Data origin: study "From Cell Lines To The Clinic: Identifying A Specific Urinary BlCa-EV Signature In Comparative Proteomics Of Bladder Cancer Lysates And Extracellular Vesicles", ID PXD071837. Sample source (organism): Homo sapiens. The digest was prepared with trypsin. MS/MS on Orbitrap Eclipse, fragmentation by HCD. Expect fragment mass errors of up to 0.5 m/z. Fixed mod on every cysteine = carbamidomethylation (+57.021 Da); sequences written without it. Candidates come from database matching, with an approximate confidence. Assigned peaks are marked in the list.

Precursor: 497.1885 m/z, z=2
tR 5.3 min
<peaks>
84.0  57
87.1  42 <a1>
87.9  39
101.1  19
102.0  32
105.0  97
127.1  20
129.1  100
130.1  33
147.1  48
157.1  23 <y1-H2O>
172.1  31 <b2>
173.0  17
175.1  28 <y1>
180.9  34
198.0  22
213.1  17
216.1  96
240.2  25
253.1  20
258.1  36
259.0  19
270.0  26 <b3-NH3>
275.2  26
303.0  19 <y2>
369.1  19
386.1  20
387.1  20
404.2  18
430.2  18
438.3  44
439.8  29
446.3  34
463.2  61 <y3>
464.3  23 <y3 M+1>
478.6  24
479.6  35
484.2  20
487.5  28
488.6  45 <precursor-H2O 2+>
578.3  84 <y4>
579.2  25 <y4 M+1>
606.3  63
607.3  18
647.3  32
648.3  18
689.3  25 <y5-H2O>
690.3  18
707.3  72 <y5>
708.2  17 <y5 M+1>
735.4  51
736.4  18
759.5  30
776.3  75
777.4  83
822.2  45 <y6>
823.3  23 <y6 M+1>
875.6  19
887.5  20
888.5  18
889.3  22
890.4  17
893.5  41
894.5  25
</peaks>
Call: NGDEDCQR
Confidence: 99%
Alternative assignments: nothing close
Precursor mass error: +0.7 ppm; Bond coverage: 6 of 7; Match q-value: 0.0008; Protein match: La-related protein 1 (LARP1, Q6PKG0); Position in protein: 233-240; Organism: Homo sapiens; Order taken from the database: N1-G2